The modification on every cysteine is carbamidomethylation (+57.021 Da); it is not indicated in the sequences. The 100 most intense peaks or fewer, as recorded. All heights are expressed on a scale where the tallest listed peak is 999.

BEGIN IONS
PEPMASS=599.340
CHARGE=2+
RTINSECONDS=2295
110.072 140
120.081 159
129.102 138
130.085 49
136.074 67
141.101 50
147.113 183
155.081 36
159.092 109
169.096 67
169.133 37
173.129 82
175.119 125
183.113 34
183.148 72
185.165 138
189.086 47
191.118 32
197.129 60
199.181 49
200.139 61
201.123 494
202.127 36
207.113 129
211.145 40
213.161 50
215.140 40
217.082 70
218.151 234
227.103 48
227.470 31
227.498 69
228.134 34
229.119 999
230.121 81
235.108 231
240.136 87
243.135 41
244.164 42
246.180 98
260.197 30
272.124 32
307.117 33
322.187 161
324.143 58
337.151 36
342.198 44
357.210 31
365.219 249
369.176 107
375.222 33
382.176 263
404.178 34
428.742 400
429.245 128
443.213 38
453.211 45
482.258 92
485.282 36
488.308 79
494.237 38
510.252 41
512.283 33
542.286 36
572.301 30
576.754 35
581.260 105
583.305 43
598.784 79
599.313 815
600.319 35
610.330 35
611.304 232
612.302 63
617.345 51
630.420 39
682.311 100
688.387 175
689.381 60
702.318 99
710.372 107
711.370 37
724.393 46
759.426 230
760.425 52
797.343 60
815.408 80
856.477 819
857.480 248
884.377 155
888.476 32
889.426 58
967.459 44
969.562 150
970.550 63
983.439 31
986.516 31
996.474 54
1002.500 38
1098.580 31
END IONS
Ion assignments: 229.12 = b2, 856.48 = y8, 201.12 = a2, 428.74 = y8++, 857.48 = y8 M+1, 611.30 = int(PAAELE), 759.43 = y7, 147.11 = y1, 688.39 = y6, 969.56 = y9, 129.10 = y1-H2O, 429.25 = y8++ M+1, 369.18 = int(PAAE), 710.37 = b7, 246.18 = y2, 482.26 = int(PAAEL), 240.14 = int(PAA), 230.12 = b2 M+1, 488.31 = y4, 183.15 = int(LP-CO), 169.10 = int(PA), 612.30 = int(PAAELE) M+1, 760.43 = y7 M+1, 617.35 = y5, 141.10 = int(PA-CO), 130.09 = y1-NH3, 342.20 = b3, 243.14 = int(EL), 211.15 = int(LP), 215.14 = int(EL-CO), 443.21 = int(AELE), 711.37 = b7 M+1, 202.13 = a2 M+1, 485.28 = y9++, 375.22 = y3, 272.12 = int(AAE), 357.21 = y3-H2O
Candidates:
1) VELPAAELEVK (prob. 0.99)
Theoretical neutral mass: 1196.6653 Da
Neutral mass: 1196.665 Da
Residues whose order the peaks leave open: V1-E2

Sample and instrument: The sample analysed here came from Bos taurus. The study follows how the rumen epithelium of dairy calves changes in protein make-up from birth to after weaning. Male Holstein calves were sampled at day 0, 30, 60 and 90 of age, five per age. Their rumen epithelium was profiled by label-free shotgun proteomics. Sample conditions: strain: Holstein; material: rumen epithelium. The protein sample was treated with trypsin for digestion. Recorded with HCD fragmentation (instrument: Q Exactive HF).